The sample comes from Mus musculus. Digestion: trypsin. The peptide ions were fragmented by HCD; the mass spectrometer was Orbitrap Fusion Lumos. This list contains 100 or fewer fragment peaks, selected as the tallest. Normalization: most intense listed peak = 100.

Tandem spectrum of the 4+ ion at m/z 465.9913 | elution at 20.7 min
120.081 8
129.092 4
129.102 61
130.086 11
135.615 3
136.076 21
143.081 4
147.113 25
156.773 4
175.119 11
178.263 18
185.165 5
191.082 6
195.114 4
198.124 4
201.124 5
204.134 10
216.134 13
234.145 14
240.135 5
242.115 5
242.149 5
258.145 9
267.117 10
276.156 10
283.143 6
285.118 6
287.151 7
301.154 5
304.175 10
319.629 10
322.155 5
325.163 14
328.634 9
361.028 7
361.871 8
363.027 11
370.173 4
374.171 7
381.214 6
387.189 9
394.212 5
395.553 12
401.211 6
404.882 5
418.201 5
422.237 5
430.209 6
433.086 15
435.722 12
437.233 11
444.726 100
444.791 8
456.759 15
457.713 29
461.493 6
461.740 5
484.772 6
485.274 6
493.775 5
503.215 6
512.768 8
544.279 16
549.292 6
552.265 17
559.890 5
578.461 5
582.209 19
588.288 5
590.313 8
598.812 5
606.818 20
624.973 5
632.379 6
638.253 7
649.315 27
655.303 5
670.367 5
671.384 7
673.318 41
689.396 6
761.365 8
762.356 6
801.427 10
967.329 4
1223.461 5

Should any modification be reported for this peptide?
Modifications to report: none.

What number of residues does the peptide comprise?
15 residues long.

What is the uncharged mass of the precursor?
Subtract 1.00728 from the m/z and multiply the result by 4: 1859.936 Da.

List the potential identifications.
{"FRPEKEKAPEPFEEK": "almost certain, 99%"}

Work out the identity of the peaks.
120.081: imm(F), 129.102: y_1-H2O, 130.086: y_1-NH3, 147.113: y_1, 258.145: y_2-H2O, 276.156: y_2, 287.151: b_2-NH3, 304.175: b_2, 325.163: y_5++, 361.871: b_9+++, 374.171: int. EPF, 387.189: y_3-H2O, 394.212: b_6++, 404.882: b_10+++, 437.233: b_11+++, 461.493: precursor-H2O++++, 461.740: precursor-NH3++++, 484.772: b_8-H2O++, 485.274: b_8-H2O++ isotope, 493.775: b_8++, 503.215: int. EPFE, 552.265: y_4, 606.818: b_10++, 649.315: y_5

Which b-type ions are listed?
b2, b6, b8, b9, b10 and b11.

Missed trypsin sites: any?
2: after K5 and K7.

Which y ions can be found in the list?
y1, y2, y4 and y5.